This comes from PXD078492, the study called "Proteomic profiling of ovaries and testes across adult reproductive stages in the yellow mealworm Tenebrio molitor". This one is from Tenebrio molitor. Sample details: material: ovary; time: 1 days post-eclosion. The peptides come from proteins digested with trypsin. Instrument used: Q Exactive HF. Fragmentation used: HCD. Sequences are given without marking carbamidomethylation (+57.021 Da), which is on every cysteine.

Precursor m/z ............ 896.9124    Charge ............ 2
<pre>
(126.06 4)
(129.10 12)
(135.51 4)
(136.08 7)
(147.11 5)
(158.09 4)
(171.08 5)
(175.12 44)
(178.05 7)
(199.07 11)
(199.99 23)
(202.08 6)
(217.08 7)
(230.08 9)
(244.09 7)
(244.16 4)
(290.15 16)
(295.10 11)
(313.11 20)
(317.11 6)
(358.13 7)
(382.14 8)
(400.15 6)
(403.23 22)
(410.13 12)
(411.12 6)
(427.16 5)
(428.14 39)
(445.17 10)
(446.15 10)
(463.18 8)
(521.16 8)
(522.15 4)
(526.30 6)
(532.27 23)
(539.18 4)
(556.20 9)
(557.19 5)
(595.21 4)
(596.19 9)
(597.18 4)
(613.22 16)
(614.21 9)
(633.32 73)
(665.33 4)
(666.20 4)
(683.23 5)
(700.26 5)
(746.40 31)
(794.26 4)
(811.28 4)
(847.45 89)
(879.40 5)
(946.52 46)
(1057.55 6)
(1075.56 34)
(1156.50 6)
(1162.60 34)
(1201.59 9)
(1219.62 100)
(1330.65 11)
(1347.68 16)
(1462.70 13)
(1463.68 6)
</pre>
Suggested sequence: ESNDQGSEVTITEIDR
Reliability: 99%
Modified residues: none
Elemental formula: C71H117N21O33
Monoisotopic mass: 1791.8123 Da
Precursor mass error: -1.1 ppm
Bonds covered: 14 of 15
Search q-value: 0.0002
Organism: Tenebrio molitor
Precursor neutral mass: 1791.810 Da
Residues the ladder does not order: E1-S2
Fragment annotation:
158.09 → y1-NH3
175.12 → y1
199.07 → b2-H2O
202.08 → int(SN)
217.08 → b2
230.08 → int(ND)
244.09 → int(DQ)
290.15 → y2
313.11 → b3-H2O
317.11 → int(SND)
358.13 → int(NDQ)
403.23 → y3
428.14 → b4-H2O
445.17 → int(SNDQ)
446.15 → b4
532.27 → y4
556.20 → b5-H2O
557.19 → b5-NH3
613.22 → b6-H2O
633.32 → y5
665.33 → y12-H2O 2+
700.26 → b7-H2O
746.40 → y6
847.45 → y7
946.52 → y8
1057.55 → y9-H2O
1075.56 → y9
1162.60 → y10
1219.62 → y11
1330.65 → y12-NH3
1347.68 → y12
1462.70 → y13